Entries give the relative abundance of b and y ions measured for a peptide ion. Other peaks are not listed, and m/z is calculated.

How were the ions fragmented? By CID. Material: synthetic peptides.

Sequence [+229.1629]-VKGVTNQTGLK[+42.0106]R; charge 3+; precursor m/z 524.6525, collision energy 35
175.119(7%) = y1
229.170(3%) = b2(2+)
258.169(4%) = y4(2+)
307.215(10%) = b4(2+)
308.692(5%) = y5(2+)
329.239(2%) = b1
345.224(15%) = y2
357.739(11%) = b5(2+)
372.722(4%) = y6(2+)
414.761(13%) = b6(2+)
429.743(23%) = y7(2+)
457.334(19%) = b2
458.309(14%) = y3
478.790(44%) = b7(2+)
480.267(60%) = y8(2+)
514.355(25%) = b3
515.330(100%) = y4
557.825(7%) = b9(2+)
613.423(47%) = b4
614.367(19%) = b10(2+)
616.378(84%) = y5
699.419(9%) = b11(2+)
714.471(20%) = b5
744.436(18%) = y6
828.514(4%) = b6
858.479(16%) = y7
956.573(2%) = b7
959.527(18%) = y8

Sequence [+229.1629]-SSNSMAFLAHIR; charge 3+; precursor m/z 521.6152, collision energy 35
175.119(7%) = y1
213.135(5%) = y3(2+)
248.653(9%) = y4(2+)
288.203(12%) = y2
305.195(12%) = y5(2+)
317.202(2%) = b1
378.729(35%) = y6(2+)
404.234(32%) = b2
414.248(19%) = y7(2+)
425.262(42%) = y3
479.768(10%) = y8(2+)
496.299(100%) = y4
605.309(50%) = b4
609.383(58%) = y5
623.822(2%) = y11(2+)
638.321(23%) = b10(2+)
694.863(28%) = b11(2+)
736.350(27%) = b5
756.452(47%) = y6
807.387(70%) = b6
827.489(34%) = y7
954.455(27%) = b7
958.529(2%) = y8
1067.539(3%) = b8
1138.576(4%) = b9

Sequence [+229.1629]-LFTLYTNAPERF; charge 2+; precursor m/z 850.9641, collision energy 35
322.187(19%) = y2
343.254(50%) = b1
367.185(3%) = y6(2+)
417.709(2%) = y7(2+)
490.323(50%) = b2
499.241(3%) = y8(2+)
548.283(36%) = y4
555.783(2%) = y9(2+)
591.370(52%) = b3
606.306(1%) = y10(2+)
619.320(28%) = y5
679.841(6%) = y11(2+)
704.454(64%) = b4
733.363(27%) = y6
768.425(100%) = b11(2+)
834.410(56%) = y7
867.518(36%) = b5
968.565(25%) = b6
997.474(71%) = y8
1082.608(34%) = b7
1110.558(43%) = y9
1153.646(81%) = b8
1211.605(68%) = y10
1358.674(88%) = y11
1379.741(14%) = b10

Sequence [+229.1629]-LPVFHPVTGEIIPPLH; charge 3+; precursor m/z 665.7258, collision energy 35
343.254(4%) = b1
366.214(3%) = y3
412.255(18%) = b5(2+)
460.781(2%) = b6(2+)
463.266(44%) = y4
510.316(18%) = b7(2+)
538.311(2%) = y10(2+)
539.375(3%) = b3
560.839(7%) = b8(2+)
576.350(6%) = y5
586.837(10%) = y11(2+)
589.350(4%) = b9(2+)
653.871(19%) = b10(2+)
655.367(2%) = y12(2+)
686.444(18%) = b4
689.434(2%) = y6
710.414(66%) = b11(2+)
766.956(100%) = b12(2+)
815.482(5%) = b13(2+)
818.477(2%) = y7
823.503(31%) = b5
826.962(3%) = y15(2+)
864.008(1%) = b14(2+)
875.499(4%) = y8
920.556(12%) = b6
976.546(8%) = y9
1019.624(1%) = b7
1075.615(2%) = y10
1172.667(6%) = y11
1532.904(4%) = b12

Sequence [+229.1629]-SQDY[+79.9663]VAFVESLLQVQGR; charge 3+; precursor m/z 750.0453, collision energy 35
230.137(7%) = y4(2+)
232.140(34%) = y2
360.199(41%) = y3
445.261(7%) = b2
459.267(72%) = y4
560.288(3%) = b3
564.822(7%) = y10(2+)
587.326(93%) = y5
638.356(7%) = y11(2+)
673.875(7%) = y12(2+)
700.410(100%) = y6
723.409(14%) = y13(2+)
803.317(7%) = b4
813.494(14%) = y7
844.924(3%) = y14(2+)
900.526(21%) = y8
902.386(17%) = b5
973.423(45%) = b6
1029.569(17%) = y9
1120.491(45%) = b7
1128.637(3%) = y10
1219.560(24%) = b8
1348.602(7%) = b9
1661.802(3%) = b12

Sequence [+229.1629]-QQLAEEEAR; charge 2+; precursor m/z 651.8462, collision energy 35
246.156(48%) = y2
358.229(15%) = b1
375.199(19%) = y3
473.235(1%) = y8(2+)
486.287(21%) = b2
504.241(33%) = y4
599.371(23%) = b3
633.284(19%) = y5
670.409(24%) = b4
704.321(14%) = y6
799.451(46%) = b5
817.405(16%) = y7
928.494(53%) = b6
945.464(21%) = y8
1057.536(100%) = b7
1128.573(18%) = b8

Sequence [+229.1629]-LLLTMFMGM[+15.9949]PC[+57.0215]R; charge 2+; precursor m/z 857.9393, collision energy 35
335.150(1%) = y2
343.254(82%) = b1
384.154(1%) = y6(2+)
432.202(35%) = y3
456.338(100%) = b2
457.688(16%) = y7(2+)
523.208(1%) = y8(2+)
569.422(91%) = b3
573.732(7%) = y9(2+)
579.238(7%) = y4
630.274(2%) = y10(2+)
636.259(24%) = y5
670.470(56%) = b4
686.816(7%) = y11(2+)
767.300(44%) = y6
801.511(53%) = b5
914.368(32%) = y7
948.579(61%) = b6
1045.409(36%) = y8
1079.620(47%) = b7
1136.641(43%) = b8
1146.456(63%) = y9
1259.540(38%) = y10
1283.676(35%) = b9
1372.624(36%) = y11
1540.760(5%) = b11

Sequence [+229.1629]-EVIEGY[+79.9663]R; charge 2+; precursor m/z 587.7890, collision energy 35
175.119(6%) = y1
359.213(42%) = b1
408.686(1%) = y6(2+)
418.149(2%) = y2
458.281(63%) = b2
475.170(85%) = y3
571.365(55%) = b3
604.213(5%) = y4
700.408(100%) = b4
717.297(38%) = y5
757.429(22%) = b5
816.365(44%) = y6
1000.459(27%) = b6

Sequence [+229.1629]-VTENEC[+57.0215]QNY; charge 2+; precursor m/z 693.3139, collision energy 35
296.124(28%) = y2
329.239(23%) = b1
424.183(15%) = y3
430.286(11%) = b2
559.329(34%) = b3
584.213(32%) = y4
673.372(21%) = b4
713.256(4%) = y5
802.414(100%) = b5
827.299(15%) = y6
956.341(6%) = y7
962.445(77%) = b6
1057.389(13%) = y8
1090.504(87%) = b7
1204.547(6%) = b8

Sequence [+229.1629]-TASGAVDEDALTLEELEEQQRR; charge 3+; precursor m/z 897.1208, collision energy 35
294.172(9%) = y4(2+)
331.218(10%) = b1
402.255(13%) = b2
423.215(2%) = y6(2+)
459.279(4%) = y3
479.757(20%) = y7(2+)
489.287(12%) = b3
544.278(23%) = y8(2+)
546.308(12%) = b4
587.337(10%) = y4
608.799(4%) = y9(2+)
617.346(31%) = b5
665.341(6%) = y10(2+)
716.380(66%) = y5
772.407(7%) = y12(2+)
807.926(100%) = y13(2+)
831.441(62%) = b7
845.422(2%) = y6
865.439(29%) = y14(2+)
929.961(92%) = y15(2+)
958.506(3%) = y7
960.484(12%) = b8
1037.008(9%) = y17(2+)
1072.527(9%) = y18(2+)
1075.510(60%) = b9
1087.549(3%) = y8
1101.038(24%) = y19(2+)
1144.554(42%) = y20(2+)
1146.548(20%) = b10
1180.072(49%) = y21(2+)
1216.592(2%) = y9
1258.122(46%) = b21(2+)
1259.632(26%) = b11
1360.679(6%) = b12
1430.723(2%) = y11
1473.763(3%) = b13
1602.806(4%) = b14
1614.845(2%) = y13
1731.849(4%) = b15
1858.914(1%) = y15
1973.941(2%) = y16

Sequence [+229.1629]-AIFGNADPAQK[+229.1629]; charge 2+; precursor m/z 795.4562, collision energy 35
301.207(6%) = b1
376.276(5%) = y1
414.291(8%) = b2
504.334(4%) = y2
561.360(6%) = b3
575.371(1%) = y3
618.381(3%) = b4
672.424(100%) = y4
732.424(6%) = b5
787.451(7%) = y5
803.461(3%) = b6
858.488(3%) = y6
918.488(80%) = b7
972.531(2%) = y7
1029.553(7%) = y8
1086.578(2%) = b9
1176.621(9%) = y9
1214.637(3%) = b10
1289.705(3%) = y10

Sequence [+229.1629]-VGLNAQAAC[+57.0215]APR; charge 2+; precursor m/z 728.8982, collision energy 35
272.172(10%) = y2
323.160(1%) = y6(2+)
329.239(26%) = b1
343.209(11%) = y3
386.260(23%) = b2
387.190(5%) = y7(2+)
422.708(1%) = y8(2+)
499.344(32%) = b3
503.239(10%) = y4
536.272(3%) = y10(2+)
574.277(16%) = y5
613.387(42%) = b4
645.314(24%) = y6
684.424(25%) = b5
773.372(13%) = y7
812.483(32%) = b6
844.409(25%) = y8
883.520(30%) = b7
954.557(19%) = b8
958.452(47%) = y9
1071.536(16%) = y10
1114.588(24%) = b9
1128.558(100%) = y11
1185.625(33%) = b10
1282.677(10%) = b11

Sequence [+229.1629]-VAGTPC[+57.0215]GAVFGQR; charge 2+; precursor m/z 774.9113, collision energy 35
329.239(38%) = b1
360.199(4%) = y3
400.276(25%) = b2
457.297(24%) = b3
496.243(4%) = y9(2+)
507.267(11%) = y4
558.345(55%) = b4
575.277(2%) = y11(2+)
606.336(5%) = y5
677.373(3%) = y6
734.394(10%) = y7
815.428(4%) = b6
872.450(4%) = b7
894.425(4%) = y8
943.487(18%) = b8
991.478(100%) = y9
1042.555(29%) = b9
1092.526(12%) = y10
1149.547(42%) = y11
1189.624(15%) = b10
1220.584(81%) = y12
1246.645(3%) = b11
1374.704(13%) = b12